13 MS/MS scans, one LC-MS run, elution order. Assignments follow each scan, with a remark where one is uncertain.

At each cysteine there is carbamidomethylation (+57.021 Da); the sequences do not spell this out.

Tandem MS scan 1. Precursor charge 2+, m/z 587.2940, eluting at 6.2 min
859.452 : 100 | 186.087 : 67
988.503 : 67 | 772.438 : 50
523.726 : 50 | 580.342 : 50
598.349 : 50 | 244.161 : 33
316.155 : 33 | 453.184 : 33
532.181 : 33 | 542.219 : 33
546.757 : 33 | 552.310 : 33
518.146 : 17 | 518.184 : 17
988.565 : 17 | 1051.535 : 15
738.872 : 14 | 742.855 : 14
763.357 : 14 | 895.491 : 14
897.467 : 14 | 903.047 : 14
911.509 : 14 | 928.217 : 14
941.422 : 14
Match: NAESSSPGVVAR
Chance of being right: 0.55
Not ruled out: -
Fragment ions: b2 186.087, y8 772.438, y9 859.452, y10 988.503

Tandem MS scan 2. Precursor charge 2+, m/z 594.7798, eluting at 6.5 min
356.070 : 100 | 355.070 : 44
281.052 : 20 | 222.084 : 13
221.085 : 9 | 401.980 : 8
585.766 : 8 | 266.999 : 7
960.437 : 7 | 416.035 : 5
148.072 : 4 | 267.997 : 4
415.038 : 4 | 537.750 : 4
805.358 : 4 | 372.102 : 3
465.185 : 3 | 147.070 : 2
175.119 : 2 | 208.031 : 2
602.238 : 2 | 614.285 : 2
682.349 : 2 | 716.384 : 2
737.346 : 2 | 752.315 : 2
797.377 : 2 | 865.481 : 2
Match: EVYDSEYKR
Chance of being right: 0.85
Not ruled out: -
Fragment ions: y1 175.119, prec-H2O^2 585.766, y5 682.349, y6 797.377, y7 960.437

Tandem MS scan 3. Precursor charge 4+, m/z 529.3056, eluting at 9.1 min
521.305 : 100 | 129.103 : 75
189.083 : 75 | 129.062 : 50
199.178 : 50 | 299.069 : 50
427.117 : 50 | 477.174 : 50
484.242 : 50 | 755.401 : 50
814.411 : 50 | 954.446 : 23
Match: no peptide assigned

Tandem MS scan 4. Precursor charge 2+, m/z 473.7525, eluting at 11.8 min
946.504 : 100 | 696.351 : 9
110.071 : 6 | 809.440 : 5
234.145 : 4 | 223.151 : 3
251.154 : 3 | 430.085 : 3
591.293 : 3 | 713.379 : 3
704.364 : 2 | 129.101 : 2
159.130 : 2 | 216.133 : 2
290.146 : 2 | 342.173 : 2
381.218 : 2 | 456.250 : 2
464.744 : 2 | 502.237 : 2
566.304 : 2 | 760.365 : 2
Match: HIYDIASK
Chance of being right: 0.70
Not ruled out: -
Fragment ions: imm(H) 110.071, y1-H2O 129.101, y2-H2O 216.133, a2 223.151, y2 234.145, b2 251.154, prec-H2O^2 464.744, y6 696.351, y7 809.440, prec 946.504

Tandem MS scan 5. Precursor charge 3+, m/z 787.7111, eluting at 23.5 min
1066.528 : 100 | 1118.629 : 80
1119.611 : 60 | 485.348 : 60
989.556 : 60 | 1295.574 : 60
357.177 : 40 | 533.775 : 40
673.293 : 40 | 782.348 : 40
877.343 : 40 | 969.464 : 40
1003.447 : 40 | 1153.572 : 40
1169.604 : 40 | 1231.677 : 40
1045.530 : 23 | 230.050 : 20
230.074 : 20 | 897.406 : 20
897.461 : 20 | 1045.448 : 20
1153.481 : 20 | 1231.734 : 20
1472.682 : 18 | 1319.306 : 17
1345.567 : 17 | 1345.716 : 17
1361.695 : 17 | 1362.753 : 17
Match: PVHYSTSSSVYSPVESNFAFR
Chance of being right: 0.60
Not ruled out: -
Fragment ions: y9^2 533.775, y8 969.464, y9 1066.528, y10 1153.572, b12 1295.574

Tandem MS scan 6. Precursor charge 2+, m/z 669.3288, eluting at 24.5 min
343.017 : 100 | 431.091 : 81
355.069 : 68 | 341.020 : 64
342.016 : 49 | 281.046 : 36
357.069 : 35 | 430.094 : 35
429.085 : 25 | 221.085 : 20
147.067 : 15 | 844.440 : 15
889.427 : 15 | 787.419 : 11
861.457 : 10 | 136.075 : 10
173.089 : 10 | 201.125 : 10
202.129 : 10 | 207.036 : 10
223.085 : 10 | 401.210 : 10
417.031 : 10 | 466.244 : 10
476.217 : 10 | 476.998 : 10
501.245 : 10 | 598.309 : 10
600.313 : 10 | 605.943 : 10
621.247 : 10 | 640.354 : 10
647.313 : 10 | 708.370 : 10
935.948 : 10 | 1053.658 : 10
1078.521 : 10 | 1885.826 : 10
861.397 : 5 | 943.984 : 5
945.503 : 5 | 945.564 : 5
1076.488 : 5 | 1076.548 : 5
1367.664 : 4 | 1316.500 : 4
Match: ATSAYMLVYYR
Chance of being right: 0.65
Not ruled out: -
Fragment ions: imm(Y) 136.075, b5-H2O 476.217, y3 501.245, y4 600.313, y6 844.440, y8 1078.521

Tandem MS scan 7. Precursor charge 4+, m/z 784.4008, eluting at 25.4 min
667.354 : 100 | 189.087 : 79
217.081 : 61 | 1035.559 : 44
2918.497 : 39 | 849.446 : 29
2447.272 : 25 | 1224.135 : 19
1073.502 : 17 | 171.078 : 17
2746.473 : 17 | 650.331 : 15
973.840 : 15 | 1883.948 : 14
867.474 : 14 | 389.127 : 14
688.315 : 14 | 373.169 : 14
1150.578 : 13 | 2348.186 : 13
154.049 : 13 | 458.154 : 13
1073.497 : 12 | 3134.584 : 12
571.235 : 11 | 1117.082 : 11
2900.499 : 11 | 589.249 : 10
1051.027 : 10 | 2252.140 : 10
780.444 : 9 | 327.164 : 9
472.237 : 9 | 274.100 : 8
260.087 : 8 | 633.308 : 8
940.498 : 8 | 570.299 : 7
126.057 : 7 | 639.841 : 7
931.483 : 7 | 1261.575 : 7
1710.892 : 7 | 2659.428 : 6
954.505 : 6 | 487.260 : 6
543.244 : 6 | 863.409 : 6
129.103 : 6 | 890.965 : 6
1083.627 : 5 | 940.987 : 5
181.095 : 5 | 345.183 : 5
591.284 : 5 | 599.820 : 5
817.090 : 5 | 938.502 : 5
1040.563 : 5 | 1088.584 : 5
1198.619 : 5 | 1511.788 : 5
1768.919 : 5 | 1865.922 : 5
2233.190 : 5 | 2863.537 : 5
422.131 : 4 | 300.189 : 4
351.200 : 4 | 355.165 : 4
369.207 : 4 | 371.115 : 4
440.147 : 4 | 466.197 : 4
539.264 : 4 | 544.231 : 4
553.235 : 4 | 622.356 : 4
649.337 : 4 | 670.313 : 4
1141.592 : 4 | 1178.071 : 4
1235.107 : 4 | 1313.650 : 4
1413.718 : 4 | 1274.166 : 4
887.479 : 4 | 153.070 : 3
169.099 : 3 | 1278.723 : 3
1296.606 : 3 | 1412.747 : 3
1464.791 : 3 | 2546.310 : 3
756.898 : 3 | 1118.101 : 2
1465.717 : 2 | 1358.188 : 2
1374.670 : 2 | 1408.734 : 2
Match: unknown

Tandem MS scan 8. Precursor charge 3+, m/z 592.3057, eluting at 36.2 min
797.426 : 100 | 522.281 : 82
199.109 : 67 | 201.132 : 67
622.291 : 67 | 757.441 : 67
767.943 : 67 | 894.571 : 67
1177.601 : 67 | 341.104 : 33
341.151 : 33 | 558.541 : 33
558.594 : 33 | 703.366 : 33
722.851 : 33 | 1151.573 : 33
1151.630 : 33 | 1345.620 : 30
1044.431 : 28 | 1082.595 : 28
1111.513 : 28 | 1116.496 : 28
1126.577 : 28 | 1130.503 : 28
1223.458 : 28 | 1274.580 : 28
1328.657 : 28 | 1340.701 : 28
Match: no peptide assigned

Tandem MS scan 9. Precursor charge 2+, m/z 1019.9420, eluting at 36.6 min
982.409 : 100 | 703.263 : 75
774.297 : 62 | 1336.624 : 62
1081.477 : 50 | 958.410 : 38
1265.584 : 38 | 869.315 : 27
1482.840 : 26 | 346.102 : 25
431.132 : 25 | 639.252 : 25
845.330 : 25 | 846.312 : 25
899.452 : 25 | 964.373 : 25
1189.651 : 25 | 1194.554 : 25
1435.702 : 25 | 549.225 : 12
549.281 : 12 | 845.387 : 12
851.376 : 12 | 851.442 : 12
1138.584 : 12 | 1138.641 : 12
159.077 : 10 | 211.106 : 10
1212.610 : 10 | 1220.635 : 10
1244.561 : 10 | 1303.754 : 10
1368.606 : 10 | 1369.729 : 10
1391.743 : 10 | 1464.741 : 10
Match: unassigned

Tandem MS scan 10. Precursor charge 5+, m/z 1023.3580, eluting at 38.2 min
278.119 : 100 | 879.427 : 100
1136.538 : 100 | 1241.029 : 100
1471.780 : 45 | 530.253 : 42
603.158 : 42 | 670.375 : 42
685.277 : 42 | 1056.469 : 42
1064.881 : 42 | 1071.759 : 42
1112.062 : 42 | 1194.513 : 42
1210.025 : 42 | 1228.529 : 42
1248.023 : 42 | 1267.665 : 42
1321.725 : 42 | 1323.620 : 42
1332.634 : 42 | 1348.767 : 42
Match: not identified

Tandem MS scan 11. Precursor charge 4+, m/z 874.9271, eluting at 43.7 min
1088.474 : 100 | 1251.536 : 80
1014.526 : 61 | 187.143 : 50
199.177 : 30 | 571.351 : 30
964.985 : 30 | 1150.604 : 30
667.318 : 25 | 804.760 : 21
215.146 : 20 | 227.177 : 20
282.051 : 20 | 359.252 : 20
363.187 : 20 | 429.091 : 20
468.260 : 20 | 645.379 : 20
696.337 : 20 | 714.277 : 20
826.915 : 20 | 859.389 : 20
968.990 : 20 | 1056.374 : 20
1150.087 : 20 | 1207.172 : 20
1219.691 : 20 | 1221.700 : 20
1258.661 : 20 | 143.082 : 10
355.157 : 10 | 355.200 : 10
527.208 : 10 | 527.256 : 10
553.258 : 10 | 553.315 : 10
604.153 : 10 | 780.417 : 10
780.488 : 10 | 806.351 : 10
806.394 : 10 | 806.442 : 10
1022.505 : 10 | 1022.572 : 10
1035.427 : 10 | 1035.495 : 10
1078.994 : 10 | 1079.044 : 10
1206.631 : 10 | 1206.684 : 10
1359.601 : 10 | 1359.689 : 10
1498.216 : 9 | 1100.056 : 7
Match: unassigned

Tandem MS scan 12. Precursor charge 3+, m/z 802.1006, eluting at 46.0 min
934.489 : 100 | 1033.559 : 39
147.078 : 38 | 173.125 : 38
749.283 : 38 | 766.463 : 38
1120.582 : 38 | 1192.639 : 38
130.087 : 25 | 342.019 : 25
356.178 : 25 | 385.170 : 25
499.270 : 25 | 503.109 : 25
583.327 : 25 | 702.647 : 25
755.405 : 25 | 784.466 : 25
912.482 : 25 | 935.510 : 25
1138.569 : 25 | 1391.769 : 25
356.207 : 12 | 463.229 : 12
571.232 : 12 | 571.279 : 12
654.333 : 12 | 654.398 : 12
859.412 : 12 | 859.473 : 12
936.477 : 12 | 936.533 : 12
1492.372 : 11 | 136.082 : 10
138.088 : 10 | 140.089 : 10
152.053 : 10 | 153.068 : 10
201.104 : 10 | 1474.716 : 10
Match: not identified

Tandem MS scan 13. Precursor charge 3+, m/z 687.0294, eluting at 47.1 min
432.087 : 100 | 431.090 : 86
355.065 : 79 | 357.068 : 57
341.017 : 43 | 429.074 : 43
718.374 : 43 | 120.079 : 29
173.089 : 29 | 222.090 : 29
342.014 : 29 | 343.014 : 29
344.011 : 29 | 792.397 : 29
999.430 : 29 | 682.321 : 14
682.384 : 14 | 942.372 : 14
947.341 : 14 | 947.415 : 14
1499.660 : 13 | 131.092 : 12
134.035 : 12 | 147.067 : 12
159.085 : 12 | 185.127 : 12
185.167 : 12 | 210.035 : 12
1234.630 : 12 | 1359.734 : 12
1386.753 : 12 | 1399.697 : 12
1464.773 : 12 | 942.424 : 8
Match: not identified

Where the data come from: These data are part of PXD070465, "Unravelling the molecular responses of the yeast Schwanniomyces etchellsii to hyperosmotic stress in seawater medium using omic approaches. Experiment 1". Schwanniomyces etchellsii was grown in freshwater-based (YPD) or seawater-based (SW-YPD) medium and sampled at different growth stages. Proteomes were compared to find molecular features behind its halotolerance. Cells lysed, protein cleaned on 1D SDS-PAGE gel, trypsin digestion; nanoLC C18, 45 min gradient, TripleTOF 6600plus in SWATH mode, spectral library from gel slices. Enzyme used for proteolysis: trypsin. Data were collected on TripleTOF 6600+.